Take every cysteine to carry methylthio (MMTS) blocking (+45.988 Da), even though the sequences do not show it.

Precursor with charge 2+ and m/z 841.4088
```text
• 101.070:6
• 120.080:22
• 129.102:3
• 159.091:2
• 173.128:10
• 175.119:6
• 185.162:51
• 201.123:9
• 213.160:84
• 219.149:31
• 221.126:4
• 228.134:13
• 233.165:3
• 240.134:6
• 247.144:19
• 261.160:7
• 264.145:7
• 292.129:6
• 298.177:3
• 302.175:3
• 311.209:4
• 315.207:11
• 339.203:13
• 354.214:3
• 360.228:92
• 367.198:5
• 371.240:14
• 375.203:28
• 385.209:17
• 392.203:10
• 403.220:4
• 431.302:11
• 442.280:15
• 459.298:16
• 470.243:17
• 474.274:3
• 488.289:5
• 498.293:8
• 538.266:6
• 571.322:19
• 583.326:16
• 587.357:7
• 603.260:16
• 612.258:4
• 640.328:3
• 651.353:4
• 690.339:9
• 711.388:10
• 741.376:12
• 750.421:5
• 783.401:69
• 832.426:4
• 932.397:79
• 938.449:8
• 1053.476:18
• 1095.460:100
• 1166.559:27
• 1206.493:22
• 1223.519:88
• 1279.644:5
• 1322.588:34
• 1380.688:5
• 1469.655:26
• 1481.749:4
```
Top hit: VIFVQYCPDEAPVR [very strong]
Elemental formula: C76H116N18O21S2
Precursor mass error: +1.6 ppm
Backbone bonds with an ion: 10 of 13
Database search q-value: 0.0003
Protein match: ADF-H domain-containing protein (HPBE_LOCUS12570, A0A3P8A8R3)
Precursor neutral mass: 1680.803 Da
Ions assigned: immonium Q (101.070), immonium F (120.080), y1 (175.119), b2 (213.160), int. FV-CO (219.149), int. VQ (228.134), int. IF-CO (233.165), int. FV (247.144), int. IF (261.160), int. QY (292.129), y3-NH3 (354.214), b3 (360.228), y3 (371.240), int. FVQ (375.203), y7++ (392.203), a4 (431.302), y4 (442.280), b4 (459.298), int. IFVQ (488.289), int. FVQY (538.266), y5 (571.322), b5 (587.357), y10-H2O++ (603.260), y10++ (612.258), b6 (750.421), y7 (783.401), y8 (932.397), y9 (1095.460), y10-NH3 (1206.493), y10 (1223.519), y11 (1322.588), y12 (1469.655)

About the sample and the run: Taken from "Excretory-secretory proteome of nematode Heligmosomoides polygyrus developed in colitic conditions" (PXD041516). Organism(s): Heligmosomoides polygyrus bakeri. Recorded for this sample: material: excretory-secretory products; time: L4 stage (6 days post infection). Enzymatic digestion was performed using trypsin. The instrument was LTQ Orbitrap Elite.